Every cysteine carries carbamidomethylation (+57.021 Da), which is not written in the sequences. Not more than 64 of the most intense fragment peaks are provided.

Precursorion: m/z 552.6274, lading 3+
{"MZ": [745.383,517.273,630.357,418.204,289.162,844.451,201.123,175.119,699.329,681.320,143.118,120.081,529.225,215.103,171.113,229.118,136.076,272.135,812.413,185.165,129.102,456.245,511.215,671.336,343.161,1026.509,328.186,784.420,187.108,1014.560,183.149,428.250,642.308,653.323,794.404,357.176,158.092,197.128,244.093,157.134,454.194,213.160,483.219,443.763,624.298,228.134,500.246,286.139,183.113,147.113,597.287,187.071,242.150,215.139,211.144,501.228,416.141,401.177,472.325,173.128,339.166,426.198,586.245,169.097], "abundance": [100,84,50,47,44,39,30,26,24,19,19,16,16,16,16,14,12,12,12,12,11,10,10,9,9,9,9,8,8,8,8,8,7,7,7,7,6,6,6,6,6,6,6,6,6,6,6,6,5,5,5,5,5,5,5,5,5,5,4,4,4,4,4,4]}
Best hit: IGGEN[+0.9840]GIGIVDIVENR
Confidence in the match: very likely, 85%
Could also be: IGGEN[+0.9840]GIGIVDLVENR [long shot, 10%]
Modified residues: deamidation on N5
Calculated monoisotopic mass: 1654.8526 Da
Error: +4.7 ppm
Cleavages seen: 13 of 15
Observed mass: 1654.860 Da
Order taken from the database: I1-G2, N5-G6
Fragment assignments (best match): 143.118 a2 | 158.092 y1-NH3 | 171.113 b2 | 175.119 y1 | 185.165 IV-CO internal | 187.071 GE internal | 187.108 VD-CO internal | 201.123 DI-CO internal | 213.160 IV internal | 215.103 VD internal | 228.134 b3 | 229.118 DI internal | 244.093 EN internal | 272.135 y2-NH3 | 286.139 N[+0.9840]GI internal | 289.162 y2 | 328.186 IVD internal | 339.166 b4-H2O | 343.161 VEN internal | 357.176 b4 | 401.177 y3-NH3 | 418.204 y3 | 454.194 b5-H2O | 456.245 IVEN internal | 500.246 y4-NH3 | 501.228 a6 | 511.215 b6-H2O | 517.273 y4 | 529.225 b6 | 624.298 b7-H2O | 630.357 y5 | 642.308 b7 | 671.336 a8 | 681.320 b8-H2O | 699.329 b8 | 745.383 y6 | 784.420 a9 | 794.404 b9-H2O | 812.413 b9 | 844.451 y7 | 1014.560 y9 | 1026.509 b11

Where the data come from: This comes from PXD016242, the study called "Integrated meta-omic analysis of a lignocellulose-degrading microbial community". Cells separated from substrate by centrifugation, bead-beating lysis, SDS-PAGE with each lane cut into 16 slices, in-gel trypsin digestion, C18 desalting; nanoLC-MS/MS on Q Exactive, 90 min gradient, data-dependent top-10, label-free quantification. Sample conditions: organism: SEM1b microbial consortium (Ruminiclostridium thermocellum, Coprothermobacter proteolyticus, Methanothermobacter thermautotrophicus and others); material: cells from culture; medium: spruce cellulose medium; time: 23 h. The peptides result from digestion with trypsin. The instrument was Q Exactive, and the fragmentation method was HCD.